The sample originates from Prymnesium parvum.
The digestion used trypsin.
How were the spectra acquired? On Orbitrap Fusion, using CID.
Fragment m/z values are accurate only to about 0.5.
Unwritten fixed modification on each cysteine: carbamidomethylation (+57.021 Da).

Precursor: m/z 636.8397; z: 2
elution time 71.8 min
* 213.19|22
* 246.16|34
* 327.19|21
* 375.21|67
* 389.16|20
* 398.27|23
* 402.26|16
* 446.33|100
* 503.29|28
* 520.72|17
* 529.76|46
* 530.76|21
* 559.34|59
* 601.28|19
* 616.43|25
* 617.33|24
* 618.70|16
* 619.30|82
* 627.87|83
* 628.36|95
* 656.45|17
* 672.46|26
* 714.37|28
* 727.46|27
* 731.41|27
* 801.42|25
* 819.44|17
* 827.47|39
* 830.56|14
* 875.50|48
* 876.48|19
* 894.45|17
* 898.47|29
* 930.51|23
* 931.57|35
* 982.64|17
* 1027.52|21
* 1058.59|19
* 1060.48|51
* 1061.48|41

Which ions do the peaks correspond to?
246.16 y2, 375.21 y3, 446.33 y4, 529.76 y9^2, 559.34 y5, 601.28 b5, 627.87 prec-H2O^2, 672.46 y6, 714.37 b6, 801.42 y7, 827.47 b7, 898.47 b8, 930.51 y8, 1027.52 b9, 1058.59 y9

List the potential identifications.
LTQEELLAEAR
Conf.: near certain
Alternative assignments: -

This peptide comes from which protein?
Vps72/YL1 C-terminal domain-containing protein (AB1Y20_008253, A0AB34ITT7), residues 205 to 215.